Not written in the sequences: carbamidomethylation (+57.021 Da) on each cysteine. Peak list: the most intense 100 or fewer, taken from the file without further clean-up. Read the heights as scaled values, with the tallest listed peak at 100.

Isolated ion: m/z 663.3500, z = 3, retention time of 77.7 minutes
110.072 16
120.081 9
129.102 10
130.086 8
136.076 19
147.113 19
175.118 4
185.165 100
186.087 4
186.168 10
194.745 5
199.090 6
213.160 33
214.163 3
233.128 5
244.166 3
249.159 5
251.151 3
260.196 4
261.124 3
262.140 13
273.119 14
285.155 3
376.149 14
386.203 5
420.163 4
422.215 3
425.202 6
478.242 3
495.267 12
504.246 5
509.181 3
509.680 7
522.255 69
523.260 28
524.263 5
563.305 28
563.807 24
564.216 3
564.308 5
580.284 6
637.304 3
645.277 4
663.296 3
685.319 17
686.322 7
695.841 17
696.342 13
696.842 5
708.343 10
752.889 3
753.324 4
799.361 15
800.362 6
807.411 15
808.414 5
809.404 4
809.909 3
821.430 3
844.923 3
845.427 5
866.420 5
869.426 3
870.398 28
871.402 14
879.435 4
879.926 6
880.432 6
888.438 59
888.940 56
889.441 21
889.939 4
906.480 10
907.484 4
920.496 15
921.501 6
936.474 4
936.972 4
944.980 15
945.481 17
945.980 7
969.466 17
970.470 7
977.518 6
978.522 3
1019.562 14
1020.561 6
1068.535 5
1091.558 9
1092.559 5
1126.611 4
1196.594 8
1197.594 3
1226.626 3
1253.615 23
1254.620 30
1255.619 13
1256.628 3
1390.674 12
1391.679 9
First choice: VLSANLHGGAVVANYPYDK - 90%
Mods: none | Elemental formula: C90H138N24O27 | Calculated monoisotopic mass: 1987.0163 Da | Precursor error: +6.0 ppm | Intensity explained: 80% | Backbone bonds with an ion: 16 of 18 | Precursor neutral mass: 1987.028 Da | Stretches of unproven order: N5-L6, G9-A10
Assigned peaks: {"147.113": "y1", "262.140": "y2", "425.202": "y3", "522.255": "y4", "685.319": "y5", "799.361": "y6", "870.398": "y7", "969.466": "y8", "1068.535": "y9", "1196.594": "y11", "1253.615": "y12", "1390.674": "y13", "695.841": "y13^2", "809.404": "y15^2", "844.923": "y16^2", "888.438": "y17^2", "944.980": "y18^2", "213.160": "b2", "920.496": "b10", "1019.562": "b11", "129.102": "y1-18", "130.086": "y1-17", "504.246": "y4-18", "879.435": "y17-18^2", "879.926": "y17-17^2", "936.474": "y18-17^2", "185.165": "a2", "186.087": "AN internal", "233.128": "YP-28 internal", "251.151": "LH internal", "261.124": "YP internal", "273.119": "SAN internal", "285.155": "VAN internal", "376.149": "PYD internal", "386.203": "LSAN internal", "422.215": "NLHG internal", "110.072": "imm(H)", "136.076": "imm(Y)", "186.168": "a2 isotope", "214.163": "b2 isotope", "523.260": "y4 isotope", "524.263": "y4 2nd isotope", "686.322": "y5 isotope", "696.342": "y13^2 isotope", "696.842": "y13^2 2nd isotope", "800.362": "y6 isotope", "809.909": "y15^2 isotope", "845.427": "y16^2 isotope", "871.402": "y7 isotope", "880.432": "y17-17^2 isotope", "888.940": "y17^2 isotope", "889.441": "y17^2 2nd isotope", "889.939": "y17^2 3rd isotope", "921.501": "b10 isotope", "936.972": "y18-17^2 isotope", "945.481": "y18^2 isotope", "945.980": "y18^2 2nd isotope", "970.470": "y8 isotope", "1020.561": "b11 isotope", "1197.594": "y11 isotope", "1254.620": "y12 isotope", "1255.619": "y12 2nd isotope", "1256.628": "y12 3rd isotope", "1391.679": "y13 isotope"}

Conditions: The origin of the sample is Homo sapiens. Experimental condition: extract: depleted plasma, basic reversed-phase peptide fraction; fraction: 3. Fragmentation was done with HCD.